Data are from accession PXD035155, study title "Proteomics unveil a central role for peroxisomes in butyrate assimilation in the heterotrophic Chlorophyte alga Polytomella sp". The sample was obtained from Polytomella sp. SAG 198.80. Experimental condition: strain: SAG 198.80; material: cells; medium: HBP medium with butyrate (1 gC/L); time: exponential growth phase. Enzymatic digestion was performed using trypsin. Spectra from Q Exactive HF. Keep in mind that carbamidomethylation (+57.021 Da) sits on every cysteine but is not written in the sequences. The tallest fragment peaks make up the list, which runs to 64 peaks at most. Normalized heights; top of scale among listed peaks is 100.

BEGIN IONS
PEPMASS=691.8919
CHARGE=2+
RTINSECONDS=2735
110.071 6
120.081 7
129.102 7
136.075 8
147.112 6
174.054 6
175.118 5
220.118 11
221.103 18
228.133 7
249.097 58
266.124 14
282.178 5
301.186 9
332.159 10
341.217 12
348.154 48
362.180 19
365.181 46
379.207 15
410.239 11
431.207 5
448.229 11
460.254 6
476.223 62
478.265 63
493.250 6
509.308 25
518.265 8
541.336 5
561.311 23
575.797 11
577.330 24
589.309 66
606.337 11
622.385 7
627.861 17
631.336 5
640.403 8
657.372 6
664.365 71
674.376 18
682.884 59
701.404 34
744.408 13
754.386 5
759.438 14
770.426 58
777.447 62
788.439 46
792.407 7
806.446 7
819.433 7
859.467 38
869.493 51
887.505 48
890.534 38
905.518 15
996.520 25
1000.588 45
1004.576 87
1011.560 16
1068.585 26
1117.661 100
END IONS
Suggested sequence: QHLNLLSVIW[Dioxidation]K, 90%
Mods: dioxidation on W10
Chemical formula: C64H103N17O17
Calculated mass: 1381.7718 Da
Explained intensity: 71%
Bonds covered: 10 of 10
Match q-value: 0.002
Source protein: Alpha-1,4 glucan phosphorylase (PPAR00522_LOCUS10682, A0A7S0V133)
Residues: 620-630
Order not shown by the fragments: none
Labelled peaks:
immonium H	110.071
y1-H2O	129.102
y1	147.112
int LN	228.133
b2-NH3	249.097
b2	266.124
int IW[Dioxidation]	332.159
int LNL	341.217
y2-NH3	348.154
b3-NH3	362.180
y2	365.181
b3	379.207
y3-H2O	460.254
b4-NH3	476.223
y3	478.265
b4	493.250
y4	577.330
b5-NH3	589.309
b5	606.337
y10 2+	627.861
y5	664.365
precursor-H2O 2+	682.884
b6-H2O	701.404
y6-H2O	759.438
y6	777.447
b7-H2O	788.439
b7	806.446
b8-H2O	887.505
y7	890.534
b8	905.518
b9-H2O	1000.588
y8	1004.576
y9	1117.661